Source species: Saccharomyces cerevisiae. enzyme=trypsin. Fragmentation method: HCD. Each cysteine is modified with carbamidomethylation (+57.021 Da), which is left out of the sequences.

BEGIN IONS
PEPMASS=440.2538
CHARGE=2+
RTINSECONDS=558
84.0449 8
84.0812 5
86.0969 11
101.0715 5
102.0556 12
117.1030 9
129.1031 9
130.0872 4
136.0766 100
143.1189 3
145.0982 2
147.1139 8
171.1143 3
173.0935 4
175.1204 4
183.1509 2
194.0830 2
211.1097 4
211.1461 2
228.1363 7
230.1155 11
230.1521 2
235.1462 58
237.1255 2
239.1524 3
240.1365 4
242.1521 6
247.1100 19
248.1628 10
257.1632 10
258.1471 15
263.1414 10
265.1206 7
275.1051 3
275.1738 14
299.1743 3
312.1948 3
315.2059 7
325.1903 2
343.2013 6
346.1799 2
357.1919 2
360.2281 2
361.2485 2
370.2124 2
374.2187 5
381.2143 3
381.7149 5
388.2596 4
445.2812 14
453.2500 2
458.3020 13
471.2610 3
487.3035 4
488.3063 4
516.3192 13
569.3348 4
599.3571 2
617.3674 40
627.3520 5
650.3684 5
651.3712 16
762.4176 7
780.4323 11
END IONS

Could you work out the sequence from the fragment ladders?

The precursor has m/z 440.2538 and charge 2+, which gives a neutral mass of 878.493 Da.

Stepping through the y ions from the C-terminus, beginning from water plus a proton (19.018):
y1 147.1139: +128.0961 = K
y2 275.1738: +128.0599 = Q
y3 388.2596: +113.0858 = L/I
y4 445.2812: +57.0216 = G
y5 516.3192: +71.0380 = A
y6 617.3674: +101.0482 = T
y7 780.4323: +163.0649 = Y
From the last y ion up to MH+: 99.07 = V

The matched peptide is VYTAGLQK, calculated mass 878.486 Da. The mass differences alone cannot distinguish L from I.

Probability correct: 99%
Fragment assignments:
m/z 84.0449: immonium Q-17
m/z 84.0812: immonium K-17
m/z 86.0969: immonium L/I
m/z 101.0715: immonium Q
m/z 129.1031: y1-18
m/z 130.0872: y1-17
m/z 136.0766: immonium Y
m/z 143.1189: GL-28 internal
m/z 145.0982: TA-28 internal
m/z 147.1139: y1
m/z 171.1143: GL internal
m/z 173.0935: TA internal
m/z 230.1155: TAG internal
m/z 235.1462: a2
m/z 237.1255: YT-28 internal
m/z 242.1521: LQ internal
m/z 247.1100: YT-18 internal
m/z 257.1632: y2-18
m/z 258.1471: y2-17
m/z 263.1414: b2
m/z 265.1206: YT internal
m/z 275.1738: y2
m/z 299.1743: GLQ internal
m/z 343.2013: TAGL internal
m/z 346.1799: b3-18
m/z 370.2124: AGLQ internal
m/z 381.7149: y7-18^2+
m/z 388.2596: y3
m/z 445.2812: y4
m/z 516.3192: y5
m/z 599.3571: y6-18
m/z 617.3674: y6
m/z 762.4176: y7-18
m/z 780.4323: y7